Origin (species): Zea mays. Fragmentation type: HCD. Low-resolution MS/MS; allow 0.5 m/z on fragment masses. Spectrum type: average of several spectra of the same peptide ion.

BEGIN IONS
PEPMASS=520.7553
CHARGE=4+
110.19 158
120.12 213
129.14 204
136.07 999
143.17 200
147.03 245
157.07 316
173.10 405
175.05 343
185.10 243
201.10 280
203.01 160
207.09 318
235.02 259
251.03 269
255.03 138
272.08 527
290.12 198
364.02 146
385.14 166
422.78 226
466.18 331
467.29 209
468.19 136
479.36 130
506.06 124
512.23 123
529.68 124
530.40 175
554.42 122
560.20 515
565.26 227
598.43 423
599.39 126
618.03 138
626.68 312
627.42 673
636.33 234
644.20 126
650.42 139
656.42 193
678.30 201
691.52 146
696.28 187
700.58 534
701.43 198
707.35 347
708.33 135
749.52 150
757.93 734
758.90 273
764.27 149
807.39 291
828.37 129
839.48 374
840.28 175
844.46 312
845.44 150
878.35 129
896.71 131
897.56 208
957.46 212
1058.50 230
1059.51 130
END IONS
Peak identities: 175.05 (y1); 272.08 (y2); 636.33 (y5); 707.35 (y6); 844.46 (y7); 422.78 (y7 2+); 957.46 (y8); 479.36 (y8 2+); 1058.50 (y9); 529.68 (y9 2+); 598.43 (y10 2+); 626.68 (y11 2+); 700.58 (y12 2+); 757.93 (y13 2+); 839.48 (y14 2+); 560.20 (y14 3+); 201.10 (b2); 828.37 (b7); 157.07 (y1-H2O); 691.52 (y12-H2O 2+); 678.30 (b12-H2O 2+); 173.10 (a2); 385.14 (y3 or b4-H2O); 120.12 (immonium F); 136.07 (immonium Y); 708.33 (y6 isotope); 845.44 (y7 isotope); 1059.51 (y9 isotope)
Candidate sequences:
#1 LSSDYDFGHTLHANHLPR, confident
Formula: C92H134N28O28 | Share of listed intensity explained: 55% | Order taken from the database: L1-S2, S3-D4, N14-L16